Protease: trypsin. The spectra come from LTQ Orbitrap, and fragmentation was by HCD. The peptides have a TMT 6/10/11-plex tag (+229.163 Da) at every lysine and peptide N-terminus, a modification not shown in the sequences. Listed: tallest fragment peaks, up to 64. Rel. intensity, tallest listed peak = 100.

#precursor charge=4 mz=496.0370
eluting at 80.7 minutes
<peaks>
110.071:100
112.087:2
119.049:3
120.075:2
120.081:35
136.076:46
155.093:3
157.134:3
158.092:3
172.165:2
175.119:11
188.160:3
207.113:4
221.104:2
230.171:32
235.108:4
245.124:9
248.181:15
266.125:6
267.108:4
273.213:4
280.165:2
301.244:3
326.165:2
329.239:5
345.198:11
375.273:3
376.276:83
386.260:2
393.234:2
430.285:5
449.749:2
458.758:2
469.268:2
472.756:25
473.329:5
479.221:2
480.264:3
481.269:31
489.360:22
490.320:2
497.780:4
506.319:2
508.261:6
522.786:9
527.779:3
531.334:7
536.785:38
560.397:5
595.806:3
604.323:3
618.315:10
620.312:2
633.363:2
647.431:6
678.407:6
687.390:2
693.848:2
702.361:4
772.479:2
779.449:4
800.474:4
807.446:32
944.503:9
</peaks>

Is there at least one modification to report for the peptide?
No, none.

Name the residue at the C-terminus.
K, that is, lysine.

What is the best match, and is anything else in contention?
* VTTFEHQYVSAIK	99%

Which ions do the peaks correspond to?
110.071 -> Imm-H; 120.081 -> Imm-F; 136.076 -> Imm-Y; 230.171 -> whole tag; 266.125 -> internal-HQ; 267.108 -> internal-EH; 301.244 -> a1; 329.239 -> b1; 376.276 -> y1; 430.285 -> b2; 472.756 -> b6++; 489.360 -> y2; 527.779 -> b7-H2O++; 531.334 -> b3; 536.785 -> b7++; 560.397 -> y3; 618.315 -> b8++; 647.431 -> y4; 678.407 -> b4; 702.361 -> b10-H2O++; 779.449 -> a5; 807.446 -> b5; 944.503 -> b6

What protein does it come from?
Guanine nucleotide-binding protein subunit alpha-11 (GNA11, P29992), residues 121 to 133.

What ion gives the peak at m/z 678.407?
At m/z 678.407 the ion is b4, which denotes the first 4 residues (VTTF), charge 1+.